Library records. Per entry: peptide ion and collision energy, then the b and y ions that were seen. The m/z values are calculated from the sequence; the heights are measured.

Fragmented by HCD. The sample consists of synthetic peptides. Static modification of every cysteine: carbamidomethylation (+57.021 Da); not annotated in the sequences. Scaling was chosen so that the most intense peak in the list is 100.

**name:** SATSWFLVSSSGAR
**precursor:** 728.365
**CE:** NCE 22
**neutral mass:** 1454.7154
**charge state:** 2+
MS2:
159.08[5] "b2"
175.12[4] "y1"
246.16[3] "y2"
260.12[10] "b3"
303.18[15] "y3"
347.16[5] "b4"
390.21[22] "y4"
477.24[33] "y5"
533.24[11] "b5"
555.29[4] "y10²⁺"
564.27[88] "y6"
649.33[16] "y12²⁺"
663.34[64] "y7"
680.30[17] "b6"
776.43[74] "y8"
793.39[21] "b7"
892.46[22] "b8"
923.49[100] "y9"
979.49[9] "b9"
1109.57[27] "y10"
1196.61[18] "y11"
1297.65[4] "y12"
//

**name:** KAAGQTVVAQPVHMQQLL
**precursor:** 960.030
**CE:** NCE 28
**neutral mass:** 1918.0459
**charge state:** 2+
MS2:
200.14[6] "b2"
245.19[6] "y2"
271.18[8] "b3"
328.20[6] "b4"
373.24[6] "y3"
456.26[14] "b5"
501.30[6] "y4"
557.30[17] "b6"
632.34[8] "y5"
644.36[33] "b13²⁺"
656.37[36] "b7"
709.88[19] "b14²⁺"
755.44[36] "b8"
769.40[44] "y6"
773.91[50] "b15²⁺"
826.48[22] "b9"
837.94[100] "b16²⁺"
894.48[89] "b17²⁺"
895.98[3] "y17²⁺"
954.54[58] "b10"
965.52[69] "y8"
1093.58[6] "y9"
1150.66[22] "b12"
1164.62[25] "y10"
1263.69[17] "y11"
1287.72[17] "b13"
1362.76[6] "y12"
1418.76[6] "b14"
1463.80[6] "y13"
//

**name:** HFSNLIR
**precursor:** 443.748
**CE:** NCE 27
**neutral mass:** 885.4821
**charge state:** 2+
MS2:
175.12[15] "y1"
285.13[42] "b2"
288.20[5] "y2"
372.17[1] "b3"
401.29[2] "y3"
486.21[2] "b4"
515.33[6] "y4"
599.29[10] "b5"
602.36[96] "y5"
712.38[4] "b6"
749.43[100] "y6"
//

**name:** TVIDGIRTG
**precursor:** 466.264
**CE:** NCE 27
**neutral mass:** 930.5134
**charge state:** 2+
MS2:
201.12[39] "b2"
314.21[2] "b3"
333.19[2] "y3"
366.21[6] "y7²⁺"
429.23[1] "b4"
446.27[2] "y4"
503.29[23] "y5"
618.32[39] "y6"
731.40[100] "y7"
830.47[2] "y8"
//

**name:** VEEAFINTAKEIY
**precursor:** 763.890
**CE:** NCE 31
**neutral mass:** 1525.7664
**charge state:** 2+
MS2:
182.08[34] "y1"
229.12[100] "b2"
295.17[11] "y2"
358.16[42] "b3"
424.21[2] "y3"
429.20[27] "b4"
552.30[19] "y4"
576.27[15] "b5"
616.81[10] "b11²⁺"
623.34[9] "y5"
689.35[9] "b6"
724.39[8] "y6"
803.39[2] "b7"
838.43[22] "y7"
904.44[3] "b8"
951.51[14] "y8"
975.48[4] "b9"
1098.58[12] "y9"
1103.57[4] "b10"
1169.62[9] "y10"
1232.62[44] "b11"
1298.66[8] "y11"
1345.70[5] "b12"
//

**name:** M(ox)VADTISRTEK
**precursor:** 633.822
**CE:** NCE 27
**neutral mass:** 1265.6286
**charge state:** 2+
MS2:
147.11[14] "y1"
247.11[45] "b2"
318.15[32] "b3"
433.18[18] "b4"
510.77[23] "y9²⁺"
534.22[5] "b5"
560.30[5] "y10²⁺"
620.34[27] "y5"
733.42[18] "y6"
834.47[36] "y7"
949.49[50] "y8"
1020.53[100] "y9"
1119.60[5] "y10"
1120.53[14] "b10"
//

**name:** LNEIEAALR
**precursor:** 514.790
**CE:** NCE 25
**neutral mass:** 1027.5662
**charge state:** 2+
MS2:
175.12[5] "y1"
228.13[50] "b2"
288.20[5] "y2"
336.71[1] "y6²⁺"
357.18[47] "b3"
359.24[9] "y3"
401.23[1] "y7²⁺"
430.28[27] "y4"
458.25[8] "y8²⁺"
470.26[7] "b4"
559.32[100] "y5"
599.30[2] "b5"
672.40[49] "y6"
801.45[62] "y7"
915.49[17] "y8"
//

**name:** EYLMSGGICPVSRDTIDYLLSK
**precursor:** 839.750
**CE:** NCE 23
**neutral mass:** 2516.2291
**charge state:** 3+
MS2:
293.11[29] "b2"
406.20[29] "b3"
753.91[12] "y13²⁺"
833.93[18] "y14²⁺"
918.98[18] "y16²⁺"
947.49[65] "y17²⁺"
991.01[100] "y18²⁺"
1056.53[59] "y19²⁺"
1113.07[24] "y20²⁺"
//

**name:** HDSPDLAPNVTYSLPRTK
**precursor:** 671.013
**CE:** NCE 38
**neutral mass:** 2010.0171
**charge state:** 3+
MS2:
147.11[14] "y1"
253.09[43] "b2"
340.13[25] "b3"
501.31[49] "y4"
552.20[48] "b5"
614.40[17] "y5"
665.29[42] "b6"
701.43[68] "y6"
736.33[100] "b7"
864.49[71] "y7"
947.42[24] "b9"
965.54[79] "y8"
1046.49[4] "b10"
1064.61[22] "y9"
1178.65[16] "y10"
1275.71[18] "y11"
1346.74[3] "y12"
//

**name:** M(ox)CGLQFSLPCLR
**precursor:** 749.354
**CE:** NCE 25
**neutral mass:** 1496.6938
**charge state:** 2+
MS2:
175.12[5] "y1"
288.20[2] "y2"
308.07[23] "b2"
365.09[18] "b3"
448.23[4] "y3"
478.18[23] "b4"
545.29[100] "y4"
606.24[20] "b5"
658.37[18] "y5"
675.84[2] "y11²⁺"
745.40[47] "y6"
753.31[12] "b6"
840.34[5] "b7"
892.47[57] "y7"
953.42[18] "b8"
1020.53[51] "y8"
1133.61[9] "y9"
1190.64[25] "y10"
1323.59[2] "b11"
1350.67[3] "y11"
//

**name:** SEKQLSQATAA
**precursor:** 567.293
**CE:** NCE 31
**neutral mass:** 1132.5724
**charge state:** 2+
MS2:
161.09[100] "y2"
217.08[41] "b2"
262.14[31] "y3"
333.18[9] "y4"
345.18[11] "b3"
401.21[27] "b7²⁺"
436.73[21] "b8²⁺"
461.24[11] "y5"
473.24[34] "b4"
487.25[23] "b9²⁺"
522.77[10] "b10²⁺"
548.27[4] "y6"
586.32[62] "b5"
673.35[34] "b6"
801.41[34] "b7"
872.45[36] "b8"
917.51[17] "y9"
973.49[20] "b9"
//

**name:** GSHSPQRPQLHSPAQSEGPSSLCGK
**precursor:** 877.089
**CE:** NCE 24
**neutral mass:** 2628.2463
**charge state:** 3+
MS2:
613.31[67] "b11²⁺"
656.83[100] "b12²⁺"
805.39[33] "y8"
1131.06[67] "y21²⁺"
1317.61[67] "y13"
//